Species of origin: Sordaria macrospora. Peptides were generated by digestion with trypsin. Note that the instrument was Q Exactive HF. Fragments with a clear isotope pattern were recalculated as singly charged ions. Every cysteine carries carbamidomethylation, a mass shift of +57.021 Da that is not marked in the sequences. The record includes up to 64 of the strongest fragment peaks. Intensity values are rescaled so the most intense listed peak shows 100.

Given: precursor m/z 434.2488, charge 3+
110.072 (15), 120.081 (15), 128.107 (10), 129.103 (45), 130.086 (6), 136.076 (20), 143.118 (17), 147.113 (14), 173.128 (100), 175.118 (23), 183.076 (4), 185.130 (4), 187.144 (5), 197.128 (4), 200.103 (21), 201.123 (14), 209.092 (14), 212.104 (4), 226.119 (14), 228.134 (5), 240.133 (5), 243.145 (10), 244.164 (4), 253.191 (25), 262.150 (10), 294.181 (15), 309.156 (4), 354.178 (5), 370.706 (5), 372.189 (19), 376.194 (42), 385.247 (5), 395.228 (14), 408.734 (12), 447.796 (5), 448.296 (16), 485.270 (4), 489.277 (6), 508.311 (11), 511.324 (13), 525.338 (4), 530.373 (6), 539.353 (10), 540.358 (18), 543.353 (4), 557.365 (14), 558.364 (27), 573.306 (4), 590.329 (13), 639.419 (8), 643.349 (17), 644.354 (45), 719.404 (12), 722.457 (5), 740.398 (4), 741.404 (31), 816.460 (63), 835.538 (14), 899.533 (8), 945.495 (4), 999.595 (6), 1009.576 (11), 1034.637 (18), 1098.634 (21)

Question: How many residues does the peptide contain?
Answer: 11 amino acid residues.

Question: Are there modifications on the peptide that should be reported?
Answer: No modifications to list.

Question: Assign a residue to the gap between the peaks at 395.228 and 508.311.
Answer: The residue matching the gap of 113.083 is leucine or isoleucine (L/I), residue mass 113.084.

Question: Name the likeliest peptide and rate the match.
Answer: INKEPPNITFK (0.99)

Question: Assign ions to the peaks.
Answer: y7 = 816.460, y1-H2O = 129.103, immonium F = 120.081, y2 = 294.181, y1 = 147.113, y3 = 395.228, y6 = 719.404, y7++ = 408.734, y4 = 508.311, y1-NH3 = 130.086, b2 = 228.134, b4 = 485.270, y8 = 945.495

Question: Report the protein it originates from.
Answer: Ribosome-interacting GTPase 1 (SMACR_06440, A0A8S8ZH92), residues 171 to 181.

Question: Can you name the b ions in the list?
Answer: b2 and b4.